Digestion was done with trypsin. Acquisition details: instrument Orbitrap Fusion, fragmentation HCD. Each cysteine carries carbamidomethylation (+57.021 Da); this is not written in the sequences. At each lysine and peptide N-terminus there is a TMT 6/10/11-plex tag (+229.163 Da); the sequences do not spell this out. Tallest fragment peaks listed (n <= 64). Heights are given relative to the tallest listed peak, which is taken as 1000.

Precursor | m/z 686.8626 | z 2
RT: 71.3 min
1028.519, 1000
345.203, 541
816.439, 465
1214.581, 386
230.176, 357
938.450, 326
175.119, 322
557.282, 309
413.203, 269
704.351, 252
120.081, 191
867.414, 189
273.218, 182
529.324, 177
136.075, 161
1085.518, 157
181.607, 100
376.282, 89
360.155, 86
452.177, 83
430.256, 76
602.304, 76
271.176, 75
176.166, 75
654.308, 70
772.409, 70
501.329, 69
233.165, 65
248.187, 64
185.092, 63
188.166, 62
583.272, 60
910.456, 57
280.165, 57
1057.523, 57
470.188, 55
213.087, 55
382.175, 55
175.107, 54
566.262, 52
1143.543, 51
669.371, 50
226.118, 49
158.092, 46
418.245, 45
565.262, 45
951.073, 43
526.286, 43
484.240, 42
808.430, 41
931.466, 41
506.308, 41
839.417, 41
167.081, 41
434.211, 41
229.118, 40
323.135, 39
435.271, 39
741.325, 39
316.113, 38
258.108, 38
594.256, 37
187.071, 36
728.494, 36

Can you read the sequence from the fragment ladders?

For the precursor at m/z 686.8626 in charge state 2+, the neutral mass is 1371.711 Da.

y ladder as read from the C-terminus, with water plus a proton (19.018) as the base:
y1 175.119: +156.101 = R
y3 435.271: +260.152 = possibly F + L/I (order not shown)
y4 506.308: +71.037 = A
y5 669.371: +163.063 = Y
y6 816.439: +147.068 = F
y7 931.466: +115.027 = D
y8 1028.519: +97.053 = P
From the last y ion to the whole peptide (MH+): 344.20 = D with the terminal +229.16

b-ion ladder, read starting at the N-terminus, from a single proton (1.007):
b? 557.282: +556.275 = residues left unassigned
b? 704.351: +147.069 = F
b? 867.414: +163.063 = Y
b? 938.450: +71.036 = A
b? 1085.518: +147.068 = F
Step from the final b ion to the whole peptide (MH+ - H2O): 269.19 = possibly L/I + R (order not shown)

b 1085.518 plus y 175.119 differs from the neutral mass plus two protons by 113.09 = L/I

We match the spectrum to DPDFYAFIR, calculated mass 1371.703 Da. Note that the steps do not separate L from I.

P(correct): 0.99
Annotation: 1028.519 [y8]; 816.439 [y6]; 938.450 [b6]; 175.119 [y1]; 557.282 [b3]; 704.351 [b4]; 120.081 [imm(F)]; 867.414 [b5]; 136.075 [imm(Y)]; 1085.518 [b7]; 360.155 [internal PDF]; 271.176 [y2-NH3]; 185.092 [internal PD-CO]; 910.456 [a6]; 1057.523 [a7]; 213.087 [internal PD]; 382.175 [internal FYA]; 669.371 [y5]; 158.092 [y1-NH3]; 418.245 [y3-NH3]; 931.466 [y7]; 506.308 [y4]; 839.417 [a5]; 435.271 [y3]; 741.325 [internal PDFYAF]; 594.256 [internal PDFYA]